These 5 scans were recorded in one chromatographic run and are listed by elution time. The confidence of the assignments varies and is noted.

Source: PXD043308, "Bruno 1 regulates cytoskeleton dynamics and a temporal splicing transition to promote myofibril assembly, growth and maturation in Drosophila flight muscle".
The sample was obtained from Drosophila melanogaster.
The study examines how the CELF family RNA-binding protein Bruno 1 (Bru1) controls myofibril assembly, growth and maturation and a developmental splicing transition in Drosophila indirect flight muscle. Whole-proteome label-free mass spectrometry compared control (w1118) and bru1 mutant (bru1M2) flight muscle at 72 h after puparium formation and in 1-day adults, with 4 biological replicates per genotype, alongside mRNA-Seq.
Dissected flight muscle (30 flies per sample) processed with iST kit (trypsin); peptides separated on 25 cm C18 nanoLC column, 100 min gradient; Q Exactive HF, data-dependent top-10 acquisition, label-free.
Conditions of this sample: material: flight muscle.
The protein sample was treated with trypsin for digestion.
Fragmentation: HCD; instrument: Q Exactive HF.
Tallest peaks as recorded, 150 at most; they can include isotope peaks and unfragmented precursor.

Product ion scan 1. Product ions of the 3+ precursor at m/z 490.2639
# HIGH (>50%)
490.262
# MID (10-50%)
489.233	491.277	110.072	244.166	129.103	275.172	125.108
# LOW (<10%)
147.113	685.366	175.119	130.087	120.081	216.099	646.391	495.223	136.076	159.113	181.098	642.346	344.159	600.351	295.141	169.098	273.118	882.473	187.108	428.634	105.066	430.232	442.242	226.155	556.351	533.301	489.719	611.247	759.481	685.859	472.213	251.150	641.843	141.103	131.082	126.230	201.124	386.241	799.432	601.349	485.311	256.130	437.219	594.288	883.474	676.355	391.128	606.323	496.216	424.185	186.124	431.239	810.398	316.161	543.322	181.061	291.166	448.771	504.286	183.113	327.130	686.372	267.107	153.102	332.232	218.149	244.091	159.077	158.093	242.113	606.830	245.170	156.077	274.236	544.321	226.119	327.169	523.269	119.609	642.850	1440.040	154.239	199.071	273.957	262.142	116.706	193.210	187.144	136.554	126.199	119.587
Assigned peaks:
- 147.113: y1
- 332.232: y2
- 533.301: y4
- 646.391: y5
- 759.481: y6
- 448.771: y7++
- 606.323: y10++
- 641.843: y11++
- 685.366: y12++
- 187.108: b2
- 129.103: y1-H2O
- 130.087: y1-NH3
- 504.286: y8-H2O++
- 676.355: y12-H2O++
- 169.098: b2-H2O
- 159.113: a2
- 490.262: precursor+++
- 495.223: internal DEHI
- 110.072: immonium H
- 606.830: y10++ iso1
Sequence: VSAADEHIINSK(+57.02)K (0.90)
Precursor neutral mass: 1467.770 Da
Residues whose order the peaks leave open: A4-E6, N10-S11

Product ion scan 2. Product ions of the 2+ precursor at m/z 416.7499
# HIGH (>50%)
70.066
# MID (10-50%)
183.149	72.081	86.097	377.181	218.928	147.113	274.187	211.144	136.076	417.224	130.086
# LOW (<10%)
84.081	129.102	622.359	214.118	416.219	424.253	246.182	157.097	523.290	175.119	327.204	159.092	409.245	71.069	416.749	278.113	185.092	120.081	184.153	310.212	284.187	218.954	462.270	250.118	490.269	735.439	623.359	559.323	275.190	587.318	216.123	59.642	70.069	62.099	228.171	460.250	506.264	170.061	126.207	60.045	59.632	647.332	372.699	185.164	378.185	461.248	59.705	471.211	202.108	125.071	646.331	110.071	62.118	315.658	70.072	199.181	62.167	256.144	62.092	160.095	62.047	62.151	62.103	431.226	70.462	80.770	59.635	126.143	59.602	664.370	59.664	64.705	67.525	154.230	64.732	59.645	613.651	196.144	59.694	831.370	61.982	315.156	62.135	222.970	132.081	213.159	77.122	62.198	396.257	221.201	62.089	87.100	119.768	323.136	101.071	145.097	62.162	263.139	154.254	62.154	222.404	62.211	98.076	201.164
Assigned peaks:
- 147.113: y1
- 246.182: y2
- 409.245: y3
- 523.290: y4
- 622.359: y5
- 735.439: y6
- 211.144: b2
- 310.212: b3
- 424.253: b4
- 587.318: b5
- 129.102: y1-H2O
- 130.086: y1-NH3
- 228.171: y2-H2O
- 506.264: y4-NH3
- 183.149: a2
- 559.323: a5
- 416.749: precursor++
- 185.164: internal LV-CO
- 213.159: internal LV
- 214.118: internal VN
- 250.118: internal NY-CO
- 263.139: internal YV
- 278.113: internal NY
- 327.204: internal LVN
- 377.181: internal VNY
- 490.269: internal LVNY
- 70.066: immonium P
- 72.081: immonium V
- 84.081: immonium K-NH3
- 86.097: immonium L/I
- 136.076: immonium Y
- 87.100: immonium L/I iso1
- 184.153: a2 iso1
- 378.185: internal VNY iso1
- 623.359: y5 iso1
Sequence: PLVNYVK (0.99)
Precursor neutral mass: 831.485 Da
Residues whose order the peaks leave open: none

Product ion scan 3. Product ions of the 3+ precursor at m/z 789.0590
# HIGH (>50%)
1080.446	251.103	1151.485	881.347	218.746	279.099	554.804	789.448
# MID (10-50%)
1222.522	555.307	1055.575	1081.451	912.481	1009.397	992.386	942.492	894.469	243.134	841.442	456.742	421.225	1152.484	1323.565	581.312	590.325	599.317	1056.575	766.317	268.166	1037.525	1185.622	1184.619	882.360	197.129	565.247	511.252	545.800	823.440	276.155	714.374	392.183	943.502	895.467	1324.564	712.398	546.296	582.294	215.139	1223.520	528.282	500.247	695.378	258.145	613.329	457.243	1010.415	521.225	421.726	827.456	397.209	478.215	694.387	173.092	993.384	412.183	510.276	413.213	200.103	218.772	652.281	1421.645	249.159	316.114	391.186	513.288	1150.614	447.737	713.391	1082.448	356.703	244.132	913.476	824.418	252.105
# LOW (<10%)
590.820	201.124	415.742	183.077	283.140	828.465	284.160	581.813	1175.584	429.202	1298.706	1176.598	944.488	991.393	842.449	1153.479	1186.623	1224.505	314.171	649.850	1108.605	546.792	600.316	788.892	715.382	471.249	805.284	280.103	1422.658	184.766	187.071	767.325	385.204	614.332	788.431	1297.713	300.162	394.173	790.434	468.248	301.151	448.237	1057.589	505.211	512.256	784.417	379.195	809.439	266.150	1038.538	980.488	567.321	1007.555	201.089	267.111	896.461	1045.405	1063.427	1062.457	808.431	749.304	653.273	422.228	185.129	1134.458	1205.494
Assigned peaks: no assignments
Sequence: no confident match
Precursor neutral mass: 2364.155 Da

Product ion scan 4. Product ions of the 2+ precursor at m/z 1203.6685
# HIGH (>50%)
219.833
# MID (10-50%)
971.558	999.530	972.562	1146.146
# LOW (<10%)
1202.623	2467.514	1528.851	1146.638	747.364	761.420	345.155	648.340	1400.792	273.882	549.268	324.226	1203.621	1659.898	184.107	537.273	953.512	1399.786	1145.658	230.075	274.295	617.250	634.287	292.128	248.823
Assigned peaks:
- 549.268: y4
- 648.340: y5
- 761.420: y6
- 971.558: y8
- 1399.786: y12
- 1145.658: y20++
- 292.128: b3-NH3
- 634.287: b6-NH3
- 747.364: b7-NH3
- 184.107: a2
- 324.226: internal ILP
- 972.562: y8 iso1
- 1400.792: y12 iso1
Sequence: NPPINDLIQSDILPILVEC(+57.02)LK selected as M+2 (0.85); anything else (0.15)
Precursor neutral mass: 2405.322 Da (M+2 peak)
Residues whose order the peaks leave open: P2-Q9, S10-L13, P14-I15, E18-K21

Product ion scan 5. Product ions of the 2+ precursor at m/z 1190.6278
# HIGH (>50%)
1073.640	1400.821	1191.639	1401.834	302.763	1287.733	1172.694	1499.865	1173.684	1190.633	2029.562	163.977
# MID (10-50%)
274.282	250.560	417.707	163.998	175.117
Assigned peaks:
- 175.117: y1
- 1073.640: y9
- 1172.694: y10
- 1287.733: y11
- 1400.821: y12
- 1499.865: y13
- 1401.834: y12 iso1
Sequence: AFDDMADIVLDVPLAYIILDR selected as M+2 (0.90)
Precursor neutral mass: 2379.241 Da (M+2 peak)
Residues whose order the peaks leave open: A1-I8, P13-D20